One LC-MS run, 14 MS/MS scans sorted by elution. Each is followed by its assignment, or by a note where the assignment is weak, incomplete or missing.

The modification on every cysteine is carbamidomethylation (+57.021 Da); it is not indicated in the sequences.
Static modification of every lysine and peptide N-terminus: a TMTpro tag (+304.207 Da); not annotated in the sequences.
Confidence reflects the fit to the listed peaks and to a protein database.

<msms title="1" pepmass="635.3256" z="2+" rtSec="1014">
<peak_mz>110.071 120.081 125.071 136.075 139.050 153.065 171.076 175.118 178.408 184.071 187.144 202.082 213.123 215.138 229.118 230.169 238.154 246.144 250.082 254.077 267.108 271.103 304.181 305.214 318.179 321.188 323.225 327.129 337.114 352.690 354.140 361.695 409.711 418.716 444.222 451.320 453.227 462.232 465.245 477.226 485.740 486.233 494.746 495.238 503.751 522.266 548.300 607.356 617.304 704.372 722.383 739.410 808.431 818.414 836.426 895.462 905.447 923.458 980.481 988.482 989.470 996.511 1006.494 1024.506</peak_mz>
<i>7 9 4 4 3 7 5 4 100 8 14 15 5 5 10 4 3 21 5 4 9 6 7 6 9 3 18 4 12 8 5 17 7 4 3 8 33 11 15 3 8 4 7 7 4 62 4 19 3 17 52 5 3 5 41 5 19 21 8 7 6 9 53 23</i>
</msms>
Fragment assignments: 184.071 (internal SN-H2O); 187.144 (internal TL-CO); 202.082 (internal SN); 215.138 (internal TL); 229.118 (y2-NH3); 246.144 (y2); 305.214 (intact tag); 465.245 (b1); 522.266 (b2); 607.356 (a3); 704.372 (b4-H2O); 722.383 (b4); 808.431 (a5); 818.414 (b5-H2O); 836.426 (b5); 895.462 (a6); 905.447 (b6-H2O); 923.458 (b6); 996.511 (a7); 1006.494 (b7-H2O); 1024.506 (b7)
Ranked matches:
#1 CGLSNSTLN (confidence 0.99)
Mods: only the fixed ones
Formula: C45[13C]7H89N13[15N]2O19S
Monoisotopic mass: 1268.6355 Da
Share of listed intensity explained: 52%
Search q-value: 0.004
Observed mass: 1268.637 Da

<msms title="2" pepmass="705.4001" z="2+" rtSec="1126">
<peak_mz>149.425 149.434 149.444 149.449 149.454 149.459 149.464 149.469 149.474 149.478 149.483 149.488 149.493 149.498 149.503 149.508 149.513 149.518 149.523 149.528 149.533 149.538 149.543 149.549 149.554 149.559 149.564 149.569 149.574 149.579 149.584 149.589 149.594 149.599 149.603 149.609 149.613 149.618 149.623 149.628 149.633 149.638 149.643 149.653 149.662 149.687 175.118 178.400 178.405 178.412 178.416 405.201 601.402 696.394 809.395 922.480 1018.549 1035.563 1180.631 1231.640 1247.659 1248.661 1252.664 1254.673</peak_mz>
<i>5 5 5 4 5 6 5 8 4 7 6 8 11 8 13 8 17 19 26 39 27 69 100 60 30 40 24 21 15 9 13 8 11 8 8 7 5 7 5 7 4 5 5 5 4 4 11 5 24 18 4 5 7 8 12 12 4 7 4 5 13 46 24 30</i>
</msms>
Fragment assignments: 175.118 (y1); 601.402 (y5); 696.394 (precursor-H2O²⁺); 809.395 (b5); 922.480 (b6); 1018.549 (y9); 1035.563 (b7)
Ranked matches:
#1 SSSNEIILSR (confidence 0.80)
#2 something else (confidence 0.20)
Observed mass: 1408.786 Da

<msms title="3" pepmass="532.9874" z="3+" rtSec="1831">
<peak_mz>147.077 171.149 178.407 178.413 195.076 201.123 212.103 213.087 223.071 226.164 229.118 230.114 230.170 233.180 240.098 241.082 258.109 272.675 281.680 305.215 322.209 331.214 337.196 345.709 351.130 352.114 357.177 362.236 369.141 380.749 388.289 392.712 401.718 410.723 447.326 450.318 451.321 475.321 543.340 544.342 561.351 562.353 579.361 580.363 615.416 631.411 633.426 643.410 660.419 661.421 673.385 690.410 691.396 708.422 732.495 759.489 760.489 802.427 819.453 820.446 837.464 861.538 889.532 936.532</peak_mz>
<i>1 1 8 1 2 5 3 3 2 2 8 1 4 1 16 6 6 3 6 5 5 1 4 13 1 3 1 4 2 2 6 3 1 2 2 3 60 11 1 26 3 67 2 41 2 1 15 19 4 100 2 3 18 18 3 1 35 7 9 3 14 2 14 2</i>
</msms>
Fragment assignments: 201.123 (internal LS); 226.164 (y1²⁺); 229.118 (internal VE); 230.114 (internal EQ-CO); 240.098 (internal EQ-H2O); 258.109 (internal EQ); 281.680 (y2-H2O²⁺); 305.215 (intact tag); 345.709 (y3-H2O²⁺); 357.177 (internal VEQ); 362.236 (b1); 410.723 (y4-NH3²⁺); 447.326 (a2); 451.321 (y1); 475.321 (b2); 544.342 (b3-H2O); 562.353 (b3); 580.363 (y2); 633.426 (a4); 643.410 (b4-H2O); 661.421 (b4); 690.410 (y3-H2O); 691.396 (y3-NH3); 708.422 (y3); 732.495 (a5); 760.489 (b5); 819.453 (y4-H2O); 820.446 (y4-NH3); 837.464 (y4); 861.538 (a6); 889.532 (b6); 936.532 (y5)
Ranked matches:
#1 GLSVVEQEK (confidence 0.99)
Mods: only the fixed ones
Formula: C58[13C]14H123N13[15N]4O22
Monoisotopic mass: 1595.9380 Da
Share of listed intensity explained: 85%
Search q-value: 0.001
Observed mass: 1595.940 Da

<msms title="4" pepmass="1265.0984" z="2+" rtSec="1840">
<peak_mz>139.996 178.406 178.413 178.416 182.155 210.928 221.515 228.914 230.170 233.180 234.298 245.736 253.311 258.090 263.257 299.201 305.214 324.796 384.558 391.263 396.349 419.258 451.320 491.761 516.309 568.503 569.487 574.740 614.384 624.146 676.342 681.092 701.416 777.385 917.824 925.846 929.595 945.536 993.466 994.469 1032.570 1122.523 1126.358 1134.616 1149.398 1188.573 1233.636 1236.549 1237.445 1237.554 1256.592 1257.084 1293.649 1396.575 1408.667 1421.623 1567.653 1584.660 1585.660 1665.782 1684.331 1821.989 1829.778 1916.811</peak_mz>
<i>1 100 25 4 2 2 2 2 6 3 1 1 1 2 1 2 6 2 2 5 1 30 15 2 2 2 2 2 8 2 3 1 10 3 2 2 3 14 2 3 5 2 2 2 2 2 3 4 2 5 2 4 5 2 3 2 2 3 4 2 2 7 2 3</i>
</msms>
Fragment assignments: 305.214 (intact tag); 391.263 (a1); 419.258 (b1); 451.320 (y1); 516.309 (b2); 614.384 (y2); 676.342 (b3); 701.416 (y3); 777.385 (b4); 945.536 (y5); 993.466 (b6); 994.469 (b6 isotope); 1032.570 (y6); 1236.549 (b8); 1237.554 (b8 isotope); 1256.592 (precursor-NH3²⁺); 1257.084 (precursor-NH3²⁺ isotope); 1293.649 (y8); 1396.575 (b9); 1408.667 (y9); 1584.660 (b11); 1585.660 (b11 isotope); 1665.782 (y11)
Ranked matches:
#1 NPCTSEQN[Deamidated]CTSPFSYK (confidence 0.85)
#2 NPCTSEQ[Deamidated]NCTSPFSYK (confidence 0.10)
The peaks do not settle the modification site.
Mods: deamidation on N8
Formula: C95[13C]14H167N23[15N]4O37S2
Monoisotopic mass: 2528.1809 Da
Share of listed intensity explained: 40%
Observed mass: 2528.182 Da

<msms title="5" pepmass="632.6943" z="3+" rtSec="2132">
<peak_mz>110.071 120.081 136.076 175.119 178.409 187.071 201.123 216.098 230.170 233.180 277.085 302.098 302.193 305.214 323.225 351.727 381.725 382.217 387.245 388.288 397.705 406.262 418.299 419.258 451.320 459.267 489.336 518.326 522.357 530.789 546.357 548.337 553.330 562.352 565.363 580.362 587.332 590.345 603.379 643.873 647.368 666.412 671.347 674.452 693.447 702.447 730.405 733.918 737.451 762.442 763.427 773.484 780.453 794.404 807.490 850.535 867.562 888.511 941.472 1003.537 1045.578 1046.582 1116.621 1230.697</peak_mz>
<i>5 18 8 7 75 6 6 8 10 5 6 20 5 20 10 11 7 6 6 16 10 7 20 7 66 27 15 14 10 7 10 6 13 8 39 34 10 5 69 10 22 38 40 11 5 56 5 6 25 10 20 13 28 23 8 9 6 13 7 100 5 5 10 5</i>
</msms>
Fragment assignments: 187.071 (internal AD); 216.098 (internal NT); 302.098 (internal ADD); 305.214 (intact tag); 381.725 (y4-H2O²⁺); 382.217 (y4-NH3²⁺); 418.299 (b1); 451.320 (y1); 489.336 (b2); 546.357 (b3); 548.337 (y2-NH3); 565.363 (y2); 603.379 (b4); 666.412 (y3); 674.452 (a5); 702.447 (b5); 762.442 (y4-H2O); 763.427 (y4-NH3); 773.484 (b6); 780.453 (y4); 888.511 (b7); 1003.537 (b8); 1116.621 (b9)
Ranked matches:
#1 LAGGVADDINTNK (confidence 0.99)
Mods: only the fixed ones
Formula: C69[13C]14H140N18[15N]4O27
Monoisotopic mass: 1895.0609 Da
Share of listed intensity explained: 53%
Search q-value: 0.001
Observed mass: 1895.061 Da

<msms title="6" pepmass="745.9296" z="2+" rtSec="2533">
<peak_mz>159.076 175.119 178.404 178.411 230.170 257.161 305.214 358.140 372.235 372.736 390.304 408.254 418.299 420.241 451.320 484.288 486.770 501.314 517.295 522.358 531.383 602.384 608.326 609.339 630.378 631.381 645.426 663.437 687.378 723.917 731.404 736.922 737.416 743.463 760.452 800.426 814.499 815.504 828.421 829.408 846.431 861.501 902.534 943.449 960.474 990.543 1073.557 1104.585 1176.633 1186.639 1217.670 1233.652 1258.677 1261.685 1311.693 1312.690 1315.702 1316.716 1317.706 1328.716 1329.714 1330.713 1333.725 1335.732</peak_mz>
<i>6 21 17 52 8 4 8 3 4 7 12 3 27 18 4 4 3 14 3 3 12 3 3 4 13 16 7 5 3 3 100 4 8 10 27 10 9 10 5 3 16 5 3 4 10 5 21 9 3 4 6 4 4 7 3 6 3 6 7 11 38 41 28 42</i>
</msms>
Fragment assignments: 175.119 (y1); 257.161 (y2-NH3); 305.214 (intact tag); 390.304 (a1); 418.299 (b1); 484.288 (y4-NH3); 501.314 (y4); 531.383 (b2); 645.426 (b3); 731.404 (y6); 736.922 (precursor-H2O²⁺); 737.416 (precursor-NH3²⁺); 760.452 (b4); 828.421 (y7-H2O); 829.408 (y7-NH3); 846.431 (y7); 861.501 (b5); 943.449 (y8-NH3); 960.474 (y8); 990.543 (b6); 1073.557 (y9); 1104.585 (b7); 1217.670 (b8)
Ranked matches:
#1 IINN[Deamidated]TENLVR (confidence 0.99)
Mods: deamidation on N4
Formula: C58[13C]7H112N16[15N]2O21
Monoisotopic mass: 1489.8425 Da
Share of listed intensity explained: 44%
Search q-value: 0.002
Observed mass: 1489.845 Da

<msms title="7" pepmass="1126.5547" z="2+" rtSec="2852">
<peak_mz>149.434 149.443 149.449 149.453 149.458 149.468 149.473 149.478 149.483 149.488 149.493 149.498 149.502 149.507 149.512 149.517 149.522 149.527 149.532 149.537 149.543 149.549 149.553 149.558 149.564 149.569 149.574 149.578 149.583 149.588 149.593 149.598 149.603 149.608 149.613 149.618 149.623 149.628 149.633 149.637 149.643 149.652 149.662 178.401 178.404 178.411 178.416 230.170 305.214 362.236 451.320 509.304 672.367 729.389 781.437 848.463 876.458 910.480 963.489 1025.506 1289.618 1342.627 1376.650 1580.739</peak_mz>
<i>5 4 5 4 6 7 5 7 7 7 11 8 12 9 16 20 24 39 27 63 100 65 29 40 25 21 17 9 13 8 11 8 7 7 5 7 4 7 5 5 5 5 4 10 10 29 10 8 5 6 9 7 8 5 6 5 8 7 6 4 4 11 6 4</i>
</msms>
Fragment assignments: 305.214 (intact tag); 362.236 (b1); 451.320 (y1); 509.304 (b2); 672.367 (b3); 729.389 (b4); 781.437 (y4); 848.463 (a5); 876.458 (b5); 910.480 (y5); 963.489 (b6); 1025.506 (y6); 1289.618 (y8); 1342.627 (b9); 1376.650 (y9); 1580.739 (y11)
Ranked matches:
#1 GFYGFSYTDESNEK (confidence 0.90)
Mods: only the fixed ones
Formula: C90[13C]14H148N18[15N]4O33
Monoisotopic mass: 2251.0930 Da
Share of listed intensity explained: 12%
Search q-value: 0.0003
Observed mass: 2251.095 Da

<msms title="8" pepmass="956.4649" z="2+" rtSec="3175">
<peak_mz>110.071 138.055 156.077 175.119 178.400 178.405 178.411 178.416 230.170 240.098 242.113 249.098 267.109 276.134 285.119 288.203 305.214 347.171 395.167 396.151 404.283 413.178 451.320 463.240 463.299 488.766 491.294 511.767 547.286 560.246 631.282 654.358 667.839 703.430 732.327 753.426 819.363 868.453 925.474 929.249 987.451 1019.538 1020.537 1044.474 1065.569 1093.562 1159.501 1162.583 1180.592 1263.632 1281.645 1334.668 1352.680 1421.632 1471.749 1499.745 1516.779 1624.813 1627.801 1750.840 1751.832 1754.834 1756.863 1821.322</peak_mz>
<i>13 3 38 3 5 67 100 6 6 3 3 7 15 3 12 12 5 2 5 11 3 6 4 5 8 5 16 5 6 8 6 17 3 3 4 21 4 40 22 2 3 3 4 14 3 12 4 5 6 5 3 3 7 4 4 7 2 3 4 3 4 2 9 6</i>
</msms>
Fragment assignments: 110.071 (imm(H)); 156.077 (y1); 267.109 (y2-H2O); 276.134 (internal FQ); 285.119 (y2); 305.214 (intact tag); 347.171 (internal AFQ); 395.167 (y3-H2O); 396.151 (y3-NH3); 413.178 (y3); 463.299 (a1); 491.294 (b1); 560.246 (y4); 631.282 (y5); 654.358 (b2); 732.327 (y6); 753.426 (b3); 819.363 (y7); 868.453 (b4); 925.474 (b5); 987.451 (y9); 1044.474 (y10); 1065.569 (a7); 1093.562 (b7); 1159.501 (y11); 1162.583 (b8-H2O); 1180.592 (b8); 1263.632 (b9-H2O); 1281.645 (b9); 1334.668 (b10-H2O); 1352.680 (b10); 1421.632 (y13); 1471.749 (a11); 1499.745 (b11); 1627.801 (b12); 1756.863 (b13)
Ranked matches:
#1 WYVDGPASTAFQEH (confidence 0.99)
Mods: only the fixed ones
Formula: C82[13C]7H123N19[15N]2O26
Monoisotopic mass: 1910.9124 Da
Share of listed intensity explained: 55%
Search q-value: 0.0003
Observed mass: 1910.915 Da

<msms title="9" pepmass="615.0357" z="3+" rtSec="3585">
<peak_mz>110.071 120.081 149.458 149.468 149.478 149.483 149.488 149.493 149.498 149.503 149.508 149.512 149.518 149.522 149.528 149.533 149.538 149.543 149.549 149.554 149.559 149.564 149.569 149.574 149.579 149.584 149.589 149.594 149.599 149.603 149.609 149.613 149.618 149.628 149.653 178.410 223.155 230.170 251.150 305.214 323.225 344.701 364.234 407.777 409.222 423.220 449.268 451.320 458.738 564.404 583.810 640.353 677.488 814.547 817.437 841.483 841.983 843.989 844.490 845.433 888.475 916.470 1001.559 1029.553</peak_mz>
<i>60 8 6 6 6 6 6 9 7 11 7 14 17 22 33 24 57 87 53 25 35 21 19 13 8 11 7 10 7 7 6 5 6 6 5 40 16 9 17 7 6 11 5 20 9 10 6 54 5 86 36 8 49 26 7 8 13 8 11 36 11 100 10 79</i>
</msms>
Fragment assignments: 110.071 (imm(H)); 223.155 (internal IH-CO); 251.150 (internal IH); 305.214 (intact tag); 364.234 (internal IHI); 407.777 (y4²⁺); 449.268 (b2); 451.320 (y1); 564.404 (y2); 583.810 (b9²⁺); 640.353 (b10²⁺); 677.488 (y3); 814.547 (y4); 817.437 (a6); 845.433 (b6); 888.475 (a7); 916.470 (b7); 1001.559 (a8); 1029.553 (b8)
Ranked matches:
#1 GSGN[Ammonia-loss]LEAIHIIK (confidence 0.70)
#2 something else (confidence 0.30)
Observed mass: 1842.085 Da

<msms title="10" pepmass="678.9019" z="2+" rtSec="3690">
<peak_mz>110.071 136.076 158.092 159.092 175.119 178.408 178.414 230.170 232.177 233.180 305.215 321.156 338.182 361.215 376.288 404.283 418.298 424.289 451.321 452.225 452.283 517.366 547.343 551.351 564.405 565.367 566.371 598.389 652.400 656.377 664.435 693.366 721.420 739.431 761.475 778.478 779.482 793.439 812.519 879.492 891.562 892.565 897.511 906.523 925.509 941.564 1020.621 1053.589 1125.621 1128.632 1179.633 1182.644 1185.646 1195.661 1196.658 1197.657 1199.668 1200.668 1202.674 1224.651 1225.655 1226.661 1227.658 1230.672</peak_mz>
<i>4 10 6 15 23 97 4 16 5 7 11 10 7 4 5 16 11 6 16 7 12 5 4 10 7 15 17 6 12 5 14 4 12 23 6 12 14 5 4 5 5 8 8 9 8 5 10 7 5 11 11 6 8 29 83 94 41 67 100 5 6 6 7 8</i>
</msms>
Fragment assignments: 136.076 (imm(Y)); 158.092 (y1-NH3); 175.119 (y1); 305.215 (intact tag); 321.156 (y2-NH3); 338.182 (y2); 424.289 (a1); 452.283 (b1); 565.367 (b2); 664.435 (b3); 693.366 (y5); 778.478 (b4); 891.562 (b5)
Ranked matches:
#1 FLVNLQYR (confidence 0.90)
Mods: only the fixed ones
Formula: C58[13C]7H102N14[15N]2O15
Monoisotopic mass: 1355.7886 Da
Share of listed intensity explained: 13%
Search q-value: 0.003
Observed mass: 1355.789 Da

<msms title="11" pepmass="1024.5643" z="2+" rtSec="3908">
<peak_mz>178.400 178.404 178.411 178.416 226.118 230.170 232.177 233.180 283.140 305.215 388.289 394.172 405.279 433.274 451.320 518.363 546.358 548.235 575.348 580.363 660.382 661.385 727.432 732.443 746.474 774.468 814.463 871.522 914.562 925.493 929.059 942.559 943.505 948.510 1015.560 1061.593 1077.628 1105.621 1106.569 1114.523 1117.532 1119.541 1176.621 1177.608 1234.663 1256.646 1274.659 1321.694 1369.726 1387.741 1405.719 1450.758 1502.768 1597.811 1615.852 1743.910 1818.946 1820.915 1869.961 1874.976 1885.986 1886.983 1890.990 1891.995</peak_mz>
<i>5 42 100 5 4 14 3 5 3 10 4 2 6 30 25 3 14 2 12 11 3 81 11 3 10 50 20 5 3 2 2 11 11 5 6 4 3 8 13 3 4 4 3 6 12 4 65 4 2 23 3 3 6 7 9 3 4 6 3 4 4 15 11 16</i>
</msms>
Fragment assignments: 305.215 (intact tag); 405.279 (a1); 433.274 (b1); 451.320 (y1); 518.363 (a2); 546.358 (b2); 548.235 (internal PAYES); 580.363 (y2); 661.385 (b3); 727.432 (y3); 746.474 (a4); 774.468 (b4); 814.463 (y4); 871.522 (b5); 914.562 (a6); 925.493 (y5-H2O); 942.559 (b6); 943.505 (y5); 1015.560 (precursor-H2O²⁺); 1077.628 (a7); 1105.621 (b7); 1106.569 (y6); 1177.608 (y7); 1234.663 (b8); 1256.646 (y8-H2O); 1274.659 (y8); 1321.694 (b9); 1369.726 (y9-H2O); 1387.741 (y9); 1450.758 (b10-H2O); 1502.768 (y10); 1597.811 (b11); 1615.852 (y11)
Ranked matches:
#1 QLDLPAYESFEK (confidence 0.99)
Mods: only the fixed ones
Formula: C82[13C]14H148N16[15N]4O28
Monoisotopic mass: 2047.1123 Da
Share of listed intensity explained: 62%
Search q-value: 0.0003
Observed mass: 2047.114 Da

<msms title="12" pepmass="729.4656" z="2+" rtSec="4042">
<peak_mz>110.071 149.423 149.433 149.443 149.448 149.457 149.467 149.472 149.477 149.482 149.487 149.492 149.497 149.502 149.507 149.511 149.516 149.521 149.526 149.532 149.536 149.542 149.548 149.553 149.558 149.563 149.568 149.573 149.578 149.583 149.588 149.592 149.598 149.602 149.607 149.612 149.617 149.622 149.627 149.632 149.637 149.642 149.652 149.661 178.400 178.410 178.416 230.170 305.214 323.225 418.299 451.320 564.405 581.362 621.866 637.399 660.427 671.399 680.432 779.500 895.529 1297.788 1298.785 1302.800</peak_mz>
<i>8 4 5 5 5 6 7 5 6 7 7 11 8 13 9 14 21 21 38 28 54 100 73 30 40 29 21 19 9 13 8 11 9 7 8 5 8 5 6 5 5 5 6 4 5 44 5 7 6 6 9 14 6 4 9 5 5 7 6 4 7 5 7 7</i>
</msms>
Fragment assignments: 305.214 (intact tag); 418.299 (b1); 451.320 (y1); 564.405 (y2); 581.362 (b2); 680.432 (b3); 779.500 (b4)
Ranked matches:
#1 LYVVDLK (confidence 0.75)
#2 something else (confidence 0.25)
Observed mass: 1456.917 Da

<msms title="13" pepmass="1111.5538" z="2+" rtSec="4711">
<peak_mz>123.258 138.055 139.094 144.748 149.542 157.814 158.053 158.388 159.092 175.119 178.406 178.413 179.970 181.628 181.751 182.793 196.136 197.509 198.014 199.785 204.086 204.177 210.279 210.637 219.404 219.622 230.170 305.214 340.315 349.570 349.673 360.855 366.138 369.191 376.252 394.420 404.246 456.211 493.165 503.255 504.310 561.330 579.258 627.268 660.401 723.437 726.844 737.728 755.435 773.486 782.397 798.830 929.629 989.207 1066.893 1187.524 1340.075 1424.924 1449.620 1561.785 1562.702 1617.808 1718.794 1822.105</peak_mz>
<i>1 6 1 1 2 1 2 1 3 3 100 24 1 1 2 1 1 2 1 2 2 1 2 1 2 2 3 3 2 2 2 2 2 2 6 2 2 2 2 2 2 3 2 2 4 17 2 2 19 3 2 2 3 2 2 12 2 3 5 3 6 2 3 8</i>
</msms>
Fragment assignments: 159.092 (imm(W)); 175.119 (y1); 305.214 (intact tag); 376.252 (b1); 504.310 (b2); 561.330 (b3); 660.401 (b4); 773.486 (b5); 1187.524 (y10); 1449.620 (y12); 1562.702 (y13); 1718.794 (y15)
Ranked matches:
#1 AQGVLFDCD[Dehydrated]GVLWNGER (confidence 0.70)
#2 AQGVLFDCDGVLWNGE[Dehydrated]R (confidence 0.10)
#3 something else (confidence 0.20)
The peaks do not settle the modification site.
Observed mass: 2221.093 Da

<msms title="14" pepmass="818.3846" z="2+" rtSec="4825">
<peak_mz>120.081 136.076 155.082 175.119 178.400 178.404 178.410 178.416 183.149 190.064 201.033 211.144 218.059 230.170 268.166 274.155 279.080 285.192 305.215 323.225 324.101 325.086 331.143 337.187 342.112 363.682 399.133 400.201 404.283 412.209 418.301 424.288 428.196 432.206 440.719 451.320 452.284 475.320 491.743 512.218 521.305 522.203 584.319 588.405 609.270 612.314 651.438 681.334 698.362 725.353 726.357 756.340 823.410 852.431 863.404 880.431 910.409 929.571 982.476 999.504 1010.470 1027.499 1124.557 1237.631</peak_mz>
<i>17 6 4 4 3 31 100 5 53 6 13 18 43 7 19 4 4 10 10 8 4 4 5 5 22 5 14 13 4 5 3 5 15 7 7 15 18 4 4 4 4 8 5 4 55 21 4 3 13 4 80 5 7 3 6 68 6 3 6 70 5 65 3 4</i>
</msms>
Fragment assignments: 120.081 (imm(F)); 136.076 (imm(Y)); 155.082 (internal PG); 183.149 (internal PI-CO); 190.064 (internal GC-CO); 211.144 (internal PI); 218.059 (internal GC); 268.166 (internal PIG); 305.215 (intact tag); 324.101 (y2-H2O); 331.143 (internal IGC); 342.112 (y2); 399.133 (y3); 424.288 (a1); 428.196 (internal PIGC); 452.284 (b1); 512.218 (y4); 584.319 (a2); 609.270 (y5); 612.314 (b2); 698.362 (a3); 726.357 (b3); 756.340 (y6); 823.410 (b4); 852.431 (a5); 863.404 (b5-NH3); 880.431 (b5); 910.409 (y8); 999.504 (a6); 1010.470 (b6-NH3); 1027.499 (b6); 1124.557 (b7); 1237.631 (b8)
Ranked matches:
#1 FCNPGFPIGCY (confidence 0.99)
Mods: only the fixed ones
Formula: C69[13C]7H107N15[15N]2O19S2
Monoisotopic mass: 1634.7546 Da
Share of listed intensity explained: 69%
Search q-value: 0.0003
Observed mass: 1634.755 Da

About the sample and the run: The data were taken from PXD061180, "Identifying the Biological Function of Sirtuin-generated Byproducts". The specimen is from Homo sapiens. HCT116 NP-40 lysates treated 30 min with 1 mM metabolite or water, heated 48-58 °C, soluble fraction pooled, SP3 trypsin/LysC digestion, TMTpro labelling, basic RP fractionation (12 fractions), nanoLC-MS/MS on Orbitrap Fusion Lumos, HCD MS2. The digest was prepared with trypsin. Mass spectrometer: Orbitrap Fusion Lumos. Fragmentation method: HCD.